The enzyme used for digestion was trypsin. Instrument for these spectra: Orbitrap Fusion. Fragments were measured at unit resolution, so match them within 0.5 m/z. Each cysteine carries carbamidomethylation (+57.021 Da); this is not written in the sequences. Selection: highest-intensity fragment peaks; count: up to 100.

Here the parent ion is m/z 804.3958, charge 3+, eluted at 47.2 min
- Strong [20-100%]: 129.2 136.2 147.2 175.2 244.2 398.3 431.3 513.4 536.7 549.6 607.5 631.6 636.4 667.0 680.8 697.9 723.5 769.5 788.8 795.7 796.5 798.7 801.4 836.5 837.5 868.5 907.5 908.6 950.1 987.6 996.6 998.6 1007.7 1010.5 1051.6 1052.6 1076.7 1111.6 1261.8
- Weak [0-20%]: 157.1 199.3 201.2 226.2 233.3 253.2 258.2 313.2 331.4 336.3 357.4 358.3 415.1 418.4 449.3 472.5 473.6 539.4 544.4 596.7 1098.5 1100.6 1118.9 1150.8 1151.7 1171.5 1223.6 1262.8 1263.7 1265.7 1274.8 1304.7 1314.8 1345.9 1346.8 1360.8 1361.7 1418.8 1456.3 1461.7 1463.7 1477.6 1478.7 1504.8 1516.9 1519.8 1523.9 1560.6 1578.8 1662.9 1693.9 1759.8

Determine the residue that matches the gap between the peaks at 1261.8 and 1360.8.
The residue mass of valine (V) is 99.1, which matches the gap of 99.0.

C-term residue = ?
Arginine, written R.

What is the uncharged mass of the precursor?
Mass (neutral) 2410.166 Da, computed as (m/z − 1.00728) × 3.

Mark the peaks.
136.2 → imm Y
157.1 → y1-18
175.2 → y1
233.3 → a2
398.3 → b3
418.4 → y3-17
513.4 → b4
631.6 → b11^2+
636.4 → y5
680.8 → b12^2+
723.5 → y6
788.8 → b15^2+
798.7 → prec-18^3+
836.5 → y7
837.5 → y7 M+1
907.5 → y8
950.1 → y18^2+
998.6 → y19-18^2+
1007.7 → y19^2+
1051.6 → y10
1052.6 → y10 M+1
1098.5 → b10
1261.8 → b11
1262.8 → b11 M+1
1360.8 → b12
1361.7 → b12 M+1
1504.8 → b14

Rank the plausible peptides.
FLHDPSKDTGYVGSALSSNM(ox)IR [99%]

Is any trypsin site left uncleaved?
Cleavage was missed after K7, for a total of 1.

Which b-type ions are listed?
b3, b4, b10, b11, b12, b14 and b15.